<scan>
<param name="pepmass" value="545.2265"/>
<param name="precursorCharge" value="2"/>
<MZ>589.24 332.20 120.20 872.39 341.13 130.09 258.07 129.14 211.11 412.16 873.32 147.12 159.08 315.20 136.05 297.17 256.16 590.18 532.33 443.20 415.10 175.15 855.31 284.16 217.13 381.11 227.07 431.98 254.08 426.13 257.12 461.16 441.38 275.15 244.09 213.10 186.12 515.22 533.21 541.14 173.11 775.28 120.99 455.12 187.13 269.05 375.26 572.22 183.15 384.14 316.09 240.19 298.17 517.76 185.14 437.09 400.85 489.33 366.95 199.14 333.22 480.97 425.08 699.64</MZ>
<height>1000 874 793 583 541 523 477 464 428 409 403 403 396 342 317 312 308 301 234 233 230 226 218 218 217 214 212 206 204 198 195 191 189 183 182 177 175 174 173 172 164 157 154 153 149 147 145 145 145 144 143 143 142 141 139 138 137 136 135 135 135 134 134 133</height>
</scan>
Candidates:
  FS(+79.97)WGAEGQK (0.99)
Chemical formula: C46H65N12O17P | Precursor mass error: +5.2 ppm | Backbone bonds with an ion: 7 of 8 | Taxon: Rattus norvegicus | Precursor neutral mass: 1088.438 Da
Annotated peaks: 147.12 y1 +K, 275.15 y2 +Q, 332.20 y3 +G, 461.16 y4 +E, 532.33 y5 +A, 589.24 y6 +G, 775.28 y7 +W, 129.14 y1-H2O, 443.20 y4-H2O, 515.22 y5-NH3, 217.13 b2-H3PO4, 315.20 b2 or y3-NH3, 159.08 imm(W), 590.18 y6 M+1

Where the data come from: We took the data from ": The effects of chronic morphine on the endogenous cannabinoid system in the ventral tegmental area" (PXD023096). The sample under study is from Rattus norvegicus. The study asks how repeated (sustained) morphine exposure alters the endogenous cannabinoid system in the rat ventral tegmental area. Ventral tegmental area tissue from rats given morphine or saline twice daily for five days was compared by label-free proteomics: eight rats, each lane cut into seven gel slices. Recorded on Orbitrap Fusion Lumos. Fragment m/z values are accurate only to about 0.5.